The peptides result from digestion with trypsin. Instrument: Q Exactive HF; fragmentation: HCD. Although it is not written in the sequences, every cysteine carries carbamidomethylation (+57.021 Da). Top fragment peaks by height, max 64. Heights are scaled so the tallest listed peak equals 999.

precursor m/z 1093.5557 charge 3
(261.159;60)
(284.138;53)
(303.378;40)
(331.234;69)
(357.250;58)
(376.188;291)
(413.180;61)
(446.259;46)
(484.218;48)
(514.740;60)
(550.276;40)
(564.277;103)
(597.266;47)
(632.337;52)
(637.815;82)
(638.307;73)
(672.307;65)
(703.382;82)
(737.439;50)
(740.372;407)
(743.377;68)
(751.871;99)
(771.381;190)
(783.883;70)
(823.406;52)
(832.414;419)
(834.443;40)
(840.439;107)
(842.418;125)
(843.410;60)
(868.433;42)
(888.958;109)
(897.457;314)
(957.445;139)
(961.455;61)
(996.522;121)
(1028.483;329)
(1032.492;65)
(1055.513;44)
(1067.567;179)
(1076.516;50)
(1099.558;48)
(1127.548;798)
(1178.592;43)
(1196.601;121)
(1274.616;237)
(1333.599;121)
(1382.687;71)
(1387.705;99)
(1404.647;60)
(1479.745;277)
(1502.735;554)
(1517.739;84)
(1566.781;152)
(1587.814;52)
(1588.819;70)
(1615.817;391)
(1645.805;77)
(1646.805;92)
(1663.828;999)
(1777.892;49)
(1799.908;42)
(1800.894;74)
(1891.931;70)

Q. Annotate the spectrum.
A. y3 +ALK (331.23), y4 +D (446.26), y5 +W (632.34), y6 +A (703.38), y7 +H (840.44), y8 +G (897.46), y9 +V (996.52), y10 +A (1067.57), y11 +E (1196.60), y12 +W (1382.69), y13 +P (1479.75), y13²⁺ (740.37), y14 +S (1566.78), y14²⁺ (783.88), y15 +P (1663.83), y15²⁺ (832.41), y16²⁺ +I (888.96), y17 +D (1891.93), b7 (672.31), b8 +V (771.38), b9 +A (842.42), b10 +D (957.45), b11 +A (1028.48), b11²⁺ (514.74), b12 +V (1127.55), b12²⁺ (564.28), b13 +F (1274.62), b13²⁺ (637.82), b14 +L (1387.71), b15 +D (1502.74), b15²⁺ (751.87), b16 +I (1615.82), b18 +PS (1799.91), y7-NH3 (823.41), y11-H2O (1178.59), y15-H2O (1645.81), y15-NH3 (1646.81), y30-NH3²⁺ (1587.81), a12 (1099.56), int FL (261.16), int PW (284.14), int FLD (376.19), int PWE (413.18), int PWEA (484.22), int PSPWE (597.27)

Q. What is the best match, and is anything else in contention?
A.
1. SGFGVSHVADAVFLDIPSPWEAVGHAWDALK, almost certain, 99%

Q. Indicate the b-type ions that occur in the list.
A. b7, b8, b9, b10, b11, b12, b13, b14, b15, b16 and b18.

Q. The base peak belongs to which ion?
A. The signal at m/z 1663.828 corresponds to y15, namely the last 15 residues (PSPWEAVGHAWDALK), charge 1+.

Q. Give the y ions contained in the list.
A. y3, y4, y5, y6, y7, y8, y9, y10, y11, y12, y13, y14, y15, y16 and y17.

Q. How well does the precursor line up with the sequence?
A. The calculated value is m/z 1093.5472, and the resulting error is +7.8 ppm.